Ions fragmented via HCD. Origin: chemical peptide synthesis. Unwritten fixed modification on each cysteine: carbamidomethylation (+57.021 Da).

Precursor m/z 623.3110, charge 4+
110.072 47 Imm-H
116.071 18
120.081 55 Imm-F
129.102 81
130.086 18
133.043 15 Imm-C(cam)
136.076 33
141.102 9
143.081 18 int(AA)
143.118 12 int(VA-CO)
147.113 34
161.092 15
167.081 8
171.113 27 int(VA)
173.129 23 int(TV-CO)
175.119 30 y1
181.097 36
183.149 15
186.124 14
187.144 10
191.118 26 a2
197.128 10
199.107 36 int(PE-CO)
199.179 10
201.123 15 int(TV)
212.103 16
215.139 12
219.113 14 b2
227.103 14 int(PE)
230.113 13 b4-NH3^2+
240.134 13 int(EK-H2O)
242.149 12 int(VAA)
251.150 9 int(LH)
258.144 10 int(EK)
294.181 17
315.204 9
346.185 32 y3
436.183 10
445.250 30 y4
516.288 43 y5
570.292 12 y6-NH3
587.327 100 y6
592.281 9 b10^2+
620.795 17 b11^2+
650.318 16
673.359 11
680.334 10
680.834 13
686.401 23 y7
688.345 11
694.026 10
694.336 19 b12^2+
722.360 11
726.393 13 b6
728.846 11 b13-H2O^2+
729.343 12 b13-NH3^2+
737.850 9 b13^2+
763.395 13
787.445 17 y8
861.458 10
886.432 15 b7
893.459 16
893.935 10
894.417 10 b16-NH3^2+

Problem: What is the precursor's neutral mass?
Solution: Take the m/z, subtract 1.00728, multiply what remains by 4, and you get 2489.215 Da.

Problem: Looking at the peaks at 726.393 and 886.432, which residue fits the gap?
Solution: The observed gap, 160.039, agrees with the residue mass of cysteine (C) with carbamidomethylation, 160.031.

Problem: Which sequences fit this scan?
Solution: {"AFEKLHCPEAGFSTQTVAAVGNR": "secure"}

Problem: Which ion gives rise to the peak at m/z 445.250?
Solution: At m/z 445.250: y4, corresponding to the last 4 residues (VGNR), charge 1+.

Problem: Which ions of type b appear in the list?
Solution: b2, b6, b7, b10, b11, b12 and b13.

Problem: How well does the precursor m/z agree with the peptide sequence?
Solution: The calculated value is m/z 623.3103, and the resulting error is +1.1 ppm.

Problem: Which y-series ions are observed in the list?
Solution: y1, y3, y4, y5, y6, y7 and y8.